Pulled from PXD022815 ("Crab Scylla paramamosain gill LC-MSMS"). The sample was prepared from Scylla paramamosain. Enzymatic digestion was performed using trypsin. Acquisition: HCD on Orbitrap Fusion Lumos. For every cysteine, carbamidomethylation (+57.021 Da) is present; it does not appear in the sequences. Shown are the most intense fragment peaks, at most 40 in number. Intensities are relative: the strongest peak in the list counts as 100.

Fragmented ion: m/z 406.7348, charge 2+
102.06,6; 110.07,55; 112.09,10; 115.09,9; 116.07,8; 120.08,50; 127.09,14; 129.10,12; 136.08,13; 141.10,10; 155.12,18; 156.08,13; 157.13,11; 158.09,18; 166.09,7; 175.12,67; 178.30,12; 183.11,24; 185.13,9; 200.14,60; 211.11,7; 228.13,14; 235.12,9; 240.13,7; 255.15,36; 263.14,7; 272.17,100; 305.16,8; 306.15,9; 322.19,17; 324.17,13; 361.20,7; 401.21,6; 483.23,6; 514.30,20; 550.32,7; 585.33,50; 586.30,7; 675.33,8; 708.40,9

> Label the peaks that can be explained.
102.06 Imm-E, 112.09 Imm-R-NH3, 157.13 int(LA-CO), 158.09 y1-NH3, 175.12 y1, 185.13 int(LA), 200.14 a2, 211.11 b2-NH3, 228.13 b2, 255.15 y2-NH3, 272.17 y2, 401.21 y3, 514.30 y4, 585.33 y5

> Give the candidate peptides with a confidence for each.
NLALEPR - very strong, 99%

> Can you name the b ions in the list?
b2.

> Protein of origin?
T-complex protein 1 subunit gamma (O3P69_013496, A0AAW0SBI5), residues 403 to 409 (not unique: other genes encoding it, 3).

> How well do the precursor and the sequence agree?
The error is -0.2 ppm, given a calculated m/z of 406.7349.